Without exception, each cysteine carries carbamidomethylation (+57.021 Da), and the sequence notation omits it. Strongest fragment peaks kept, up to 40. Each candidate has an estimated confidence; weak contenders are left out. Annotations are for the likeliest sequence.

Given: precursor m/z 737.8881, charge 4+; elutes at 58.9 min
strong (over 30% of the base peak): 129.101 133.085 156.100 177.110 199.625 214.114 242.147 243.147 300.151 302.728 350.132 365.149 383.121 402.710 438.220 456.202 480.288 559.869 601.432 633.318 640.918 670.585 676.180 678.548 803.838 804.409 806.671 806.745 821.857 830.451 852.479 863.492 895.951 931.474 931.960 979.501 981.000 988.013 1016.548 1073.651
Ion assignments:
129.10 → y1-18
804.41 → b7
863.49 → y7
895.95 → y15^2+
931.47 → y16^2+
979.50 → y17-17^2+
988.01 → y17^2+
First choice: IEDSFVIAVLAEETHNFGLNFLQTIK (0.60)
Precursor neutral mass: 2947.523 Da

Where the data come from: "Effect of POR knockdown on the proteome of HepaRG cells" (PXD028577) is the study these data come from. This sample is of Homo sapiens origin. Proteomic effects of CRISPR/Cas9-mediated POR knockdown in the human hepatic cell line HepaRG were studied. Two independent POR knockdown lines were compared with a vector control line using label-free LC-MS/MS, with three biological replicates each. The sample: strain: HepaRG; material: differentiated HepaRG cells; genotype: vector control. Digest: trypsin. Data were collected on 6550 iFunnel Q-TOF LC/MS.